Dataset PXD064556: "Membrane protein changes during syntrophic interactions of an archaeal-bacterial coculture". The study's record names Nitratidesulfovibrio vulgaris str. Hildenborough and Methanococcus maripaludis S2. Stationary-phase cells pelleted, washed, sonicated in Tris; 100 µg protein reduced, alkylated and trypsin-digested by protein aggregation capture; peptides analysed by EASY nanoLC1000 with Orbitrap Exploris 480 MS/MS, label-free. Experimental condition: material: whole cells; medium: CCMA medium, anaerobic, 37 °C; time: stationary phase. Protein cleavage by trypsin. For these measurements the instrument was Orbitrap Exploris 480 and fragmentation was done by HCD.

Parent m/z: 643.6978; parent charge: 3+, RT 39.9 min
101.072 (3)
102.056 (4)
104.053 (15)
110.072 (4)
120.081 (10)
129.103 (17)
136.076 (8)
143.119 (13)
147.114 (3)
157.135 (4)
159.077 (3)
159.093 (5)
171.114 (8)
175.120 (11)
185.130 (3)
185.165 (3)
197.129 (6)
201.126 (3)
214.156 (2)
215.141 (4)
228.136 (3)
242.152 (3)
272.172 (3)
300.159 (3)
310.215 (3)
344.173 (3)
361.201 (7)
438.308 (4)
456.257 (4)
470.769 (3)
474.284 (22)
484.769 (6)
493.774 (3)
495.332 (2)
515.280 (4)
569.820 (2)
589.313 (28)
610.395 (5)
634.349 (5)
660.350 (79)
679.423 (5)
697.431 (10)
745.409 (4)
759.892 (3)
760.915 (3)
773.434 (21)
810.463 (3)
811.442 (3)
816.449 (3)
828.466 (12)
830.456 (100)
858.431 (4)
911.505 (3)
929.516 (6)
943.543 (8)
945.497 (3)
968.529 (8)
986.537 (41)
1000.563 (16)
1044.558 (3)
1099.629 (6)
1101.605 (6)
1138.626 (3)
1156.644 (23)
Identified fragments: {"y1": 175.120, "y2": 361.201, "y3": 474.284, "y4": 589.313, "y5": 660.350, "y6": 773.434, "y7": 830.456, "y8": 943.543, "y9": 1000.563, "y10": 1101.605, "b4": 438.308, "b6": 610.395, "b7": 697.431, "b8": 828.466, "b9": 929.516, "b10": 986.537, "b10++": 493.774, "b11": 1099.629, "b12": 1156.644, "y2-NH3": 344.173, "b7-H2O": 679.423, "b8-H2O": 810.463, "b8-NH3": 811.442, "b9-H2O": 911.505, "b9-H2O++": 456.257, "b10-H2O": 968.529, "b10-H2O++": 484.769, "b12-H2O": 1138.626, "b12-H2O++": 569.820, "int(GL-CO)": 143.119, "int(IA-CO)": 157.135, "int(AS)": 159.077, "int(GL)": 171.114, "int(IA)": 185.130, "int(VT)": 201.126, "int(GLG)": 228.136, "int(GIA)": 242.152, "int(IAD)": 300.159, "int(PLV)": 310.215, "immonium M": 104.053, "immonium W": 159.093}
Hits:
1) KPLVTASMTGLGIADLWR (99%)
Formula: C87H145N23O24S
Mass error: +8.4 ppm
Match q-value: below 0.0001
From protein: Probable GTP-binding protein EngB (engB, Q72BH2)
Position in protein: 167-184
Species: Nitratidesulfovibrio vulgaris
Order not fixed by the main ion series: K1-V4, T5-A6